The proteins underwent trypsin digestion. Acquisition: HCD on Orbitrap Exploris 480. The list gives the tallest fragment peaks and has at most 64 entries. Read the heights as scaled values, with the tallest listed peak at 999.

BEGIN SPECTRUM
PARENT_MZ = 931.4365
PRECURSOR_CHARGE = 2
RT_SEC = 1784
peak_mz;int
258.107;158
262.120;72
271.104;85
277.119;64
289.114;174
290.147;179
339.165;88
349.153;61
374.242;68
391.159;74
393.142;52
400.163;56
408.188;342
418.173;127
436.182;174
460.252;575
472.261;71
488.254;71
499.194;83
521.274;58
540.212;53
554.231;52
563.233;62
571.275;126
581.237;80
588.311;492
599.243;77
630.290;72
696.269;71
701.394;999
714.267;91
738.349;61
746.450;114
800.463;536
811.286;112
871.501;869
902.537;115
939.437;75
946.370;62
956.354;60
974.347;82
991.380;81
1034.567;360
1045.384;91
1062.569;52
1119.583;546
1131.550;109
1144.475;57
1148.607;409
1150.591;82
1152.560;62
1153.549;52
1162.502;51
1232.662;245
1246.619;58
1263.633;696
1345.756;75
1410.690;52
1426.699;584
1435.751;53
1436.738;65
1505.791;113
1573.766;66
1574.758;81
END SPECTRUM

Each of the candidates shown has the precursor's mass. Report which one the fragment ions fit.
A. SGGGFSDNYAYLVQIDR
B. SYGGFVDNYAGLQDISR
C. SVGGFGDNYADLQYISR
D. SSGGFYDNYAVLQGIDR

D

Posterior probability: 99%
Fragment annotation:
290.15	y2
460.25	y4
588.31	y5
701.39	y6
800.46	y7
871.50	y8
1034.57	y9
1148.61	y10
1263.63	y11
1426.70	y12
1573.77	y13
289.11	b4
436.18	b5
599.24	b6
714.27	b7
991.38	b9
271.10	b4-H2O
418.17	b5-H2O
581.24	b6-H2O
696.27	b7-H2O
811.29	b8-NH3
974.35	b9-NH3
1045.38	b10-NH3
408.19	a5
262.12	int. GGF
349.15	int. NYA
393.14	int. YDN
540.21	int. FYDN
1574.76	y13+i